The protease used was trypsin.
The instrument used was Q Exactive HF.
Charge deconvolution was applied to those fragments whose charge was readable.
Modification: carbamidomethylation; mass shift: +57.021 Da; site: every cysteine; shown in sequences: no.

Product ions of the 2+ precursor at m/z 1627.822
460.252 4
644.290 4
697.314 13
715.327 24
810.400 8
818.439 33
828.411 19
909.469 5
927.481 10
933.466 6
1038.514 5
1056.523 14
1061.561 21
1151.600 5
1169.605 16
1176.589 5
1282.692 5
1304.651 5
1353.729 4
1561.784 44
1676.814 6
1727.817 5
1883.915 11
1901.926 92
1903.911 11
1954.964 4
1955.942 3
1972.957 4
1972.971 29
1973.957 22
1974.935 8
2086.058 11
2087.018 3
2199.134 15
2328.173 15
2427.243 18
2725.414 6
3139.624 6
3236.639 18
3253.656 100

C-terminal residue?
The residue is arginine (R).

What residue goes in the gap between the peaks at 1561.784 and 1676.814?
Gap: 115.030 | Match: aspartate (D) | Residue mass: 115.027

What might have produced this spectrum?
DALTEGGAIVELIAPQDGTVQDKDGSTLAVDR [99%]

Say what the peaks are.
460.25 y4+, 644.29 b7+, 697.31 b8-H2O+, 715.33 b8+, 810.40 b9-H2O+, 818.44 y8+, 828.41 b9+, 909.47 b10-H2O+, 927.48 b10+, 933.47 y9+, 1038.51 b11-H2O+, 1056.52 b11+, 1061.56 y10+, 1151.60 b12-H2O+, 1169.61 b12+, 1176.59 y11+, 1282.69 b13+, 1304.65 y12+, 1353.73 b14+, 1561.78 y15+, 1676.81 y16+, 1883.92 y18-H2O+, 1901.93 y18+, 1954.96 y19-H2O+, 1955.94 y19-NH3+, 1972.96 y19+, 2086.06 y20+, 2199.13 y21+, 2328.17 y22+, 2427.24 y23+, 2725.41 y27+, 3139.62 y31+

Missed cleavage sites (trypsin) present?
The count is 1, after K23.

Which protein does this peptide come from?
Catalase (katE, A0ABY3ZCM1), residues 555 to 586.